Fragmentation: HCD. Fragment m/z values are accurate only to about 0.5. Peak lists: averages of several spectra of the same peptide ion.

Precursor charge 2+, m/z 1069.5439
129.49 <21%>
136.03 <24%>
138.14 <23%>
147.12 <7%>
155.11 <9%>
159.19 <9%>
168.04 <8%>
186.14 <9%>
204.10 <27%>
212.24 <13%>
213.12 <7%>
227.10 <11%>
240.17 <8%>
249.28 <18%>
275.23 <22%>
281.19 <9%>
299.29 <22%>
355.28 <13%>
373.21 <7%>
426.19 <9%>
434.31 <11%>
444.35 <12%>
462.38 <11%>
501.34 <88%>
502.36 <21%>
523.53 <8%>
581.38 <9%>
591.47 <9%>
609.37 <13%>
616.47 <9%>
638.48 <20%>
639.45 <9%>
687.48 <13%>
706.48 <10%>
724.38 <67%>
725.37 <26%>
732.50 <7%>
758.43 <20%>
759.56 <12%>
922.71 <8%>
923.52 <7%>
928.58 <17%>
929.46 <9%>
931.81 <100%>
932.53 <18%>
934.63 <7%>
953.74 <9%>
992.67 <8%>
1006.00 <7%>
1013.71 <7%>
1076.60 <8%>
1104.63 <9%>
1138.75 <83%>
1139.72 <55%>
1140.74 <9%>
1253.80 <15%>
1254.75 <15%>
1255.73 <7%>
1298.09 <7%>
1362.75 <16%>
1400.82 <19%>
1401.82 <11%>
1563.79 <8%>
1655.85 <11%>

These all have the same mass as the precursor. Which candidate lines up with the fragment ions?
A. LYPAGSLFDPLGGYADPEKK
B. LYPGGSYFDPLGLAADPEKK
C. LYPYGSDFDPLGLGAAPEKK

B, that is, LYPGGSYFDPLGLAADPEKK. Matches (b and y ions) = 7 for A, 12 for B and 4 for C.

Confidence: very high
Explained peaks: 147.12 = y1, 275.23 = y2, 501.34 = y4, 616.47 = y5, 687.48 = y6, 758.43 = y7, 928.58 = y9, 1138.75 = y11, 1253.80 = y12, 1400.82 = y13, 1563.79 = y14, 931.81 = y18^2, 922.71 = y18-18^2, 1362.75 = b13-18, 249.28 = a2, 136.03 = Y immonium, 502.36 = y4 M+1, 759.56 = y7 M+1, 929.46 = y9 M+1, 1139.72 = y11 M+1, 1254.75 = y12 M+1, 1401.82 = y13 M+1